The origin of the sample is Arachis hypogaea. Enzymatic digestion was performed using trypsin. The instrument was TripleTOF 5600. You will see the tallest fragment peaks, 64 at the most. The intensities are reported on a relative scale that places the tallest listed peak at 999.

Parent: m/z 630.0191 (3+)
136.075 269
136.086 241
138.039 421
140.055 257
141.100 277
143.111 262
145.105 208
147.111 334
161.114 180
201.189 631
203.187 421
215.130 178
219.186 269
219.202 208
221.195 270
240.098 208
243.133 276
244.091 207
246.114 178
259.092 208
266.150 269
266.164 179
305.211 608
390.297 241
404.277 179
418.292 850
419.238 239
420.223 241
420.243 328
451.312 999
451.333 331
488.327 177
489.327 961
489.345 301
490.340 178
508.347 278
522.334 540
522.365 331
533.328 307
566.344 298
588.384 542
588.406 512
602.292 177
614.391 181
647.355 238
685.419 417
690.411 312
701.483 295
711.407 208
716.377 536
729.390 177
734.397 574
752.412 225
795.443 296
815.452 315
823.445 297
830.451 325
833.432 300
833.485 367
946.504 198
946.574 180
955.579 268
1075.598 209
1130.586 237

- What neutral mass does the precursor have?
  The expression (m/z − 1.00728) × 3 evaluates to 1887.035 Da.

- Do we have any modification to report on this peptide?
  Yes. To be listed: an iTRAQ 8-plex tag on the N-terminus and an iTRAQ 8-plex tag on K11.

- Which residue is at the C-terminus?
  Residue: lysine (K).

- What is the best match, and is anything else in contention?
  * [iTRAQ8plex]-DINSVLEQYAK[iTRAQ8plex] (prob. 99%)

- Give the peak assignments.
  - 451.312: y1
- 305.211: whole tag
- 734.397: b4
- 716.377: b4-H2O
- 685.419: y3
- 522.365: y2
- 420.243: b1
- 815.452: b5-H2O
- 533.328: b2
- 136.075: immonium Y
- 647.355: b3
- 1075.598: b7

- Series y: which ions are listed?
  y1, y2 and y3.